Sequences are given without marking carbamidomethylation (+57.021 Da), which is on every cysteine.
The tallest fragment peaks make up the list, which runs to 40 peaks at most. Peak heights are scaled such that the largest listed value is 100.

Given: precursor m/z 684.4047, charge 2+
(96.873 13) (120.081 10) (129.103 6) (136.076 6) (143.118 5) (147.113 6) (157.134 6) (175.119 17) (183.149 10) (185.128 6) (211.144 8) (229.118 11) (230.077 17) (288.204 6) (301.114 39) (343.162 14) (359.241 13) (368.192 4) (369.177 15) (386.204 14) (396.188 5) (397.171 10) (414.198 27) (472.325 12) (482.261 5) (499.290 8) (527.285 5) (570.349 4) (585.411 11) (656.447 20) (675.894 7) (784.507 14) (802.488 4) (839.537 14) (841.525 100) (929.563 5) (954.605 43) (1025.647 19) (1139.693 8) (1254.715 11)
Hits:
* IN[+0.9840]NALGQALLALR, 99%
PTMs: deamidation on N2
Theoretical neutral mass: 1366.7932 Da
Mass error: +1.2 ppm
Intensity explained: 80%
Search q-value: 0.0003
Measured neutral mass: 1366.795 Da
Stretches of unproven order: none
Annotated peaks: 157.134 int(AL-CO), 175.119 y1+, 185.128 int(AL), 229.118 b2+, 230.077 int(N[+0.9840]N), 288.204 y2+, 301.114 int(N[+0.9840]NA), 343.162 b3+, 359.241 y3+, 386.204 a4+, 396.188 b4-H2O+, 397.171 b4-NH3+, 414.198 b4+, 472.325 y4+, 499.290 a5+, 527.285 b5+, 570.349 y11++, 585.411 y5+, 656.447 y6+, 675.894 prec-NH3++, 784.507 y7+, 841.525 y8+, 954.605 y9+, 1025.647 y10+, 1139.693 y11+, 1254.715 y12+

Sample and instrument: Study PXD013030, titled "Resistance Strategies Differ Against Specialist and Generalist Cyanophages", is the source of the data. Sample details: organism: Synechococcus; treatment: cyanophage infection. Peptides were generated by digestion with trypsin. Instrument: Q Exactive; fragmentation: HCD.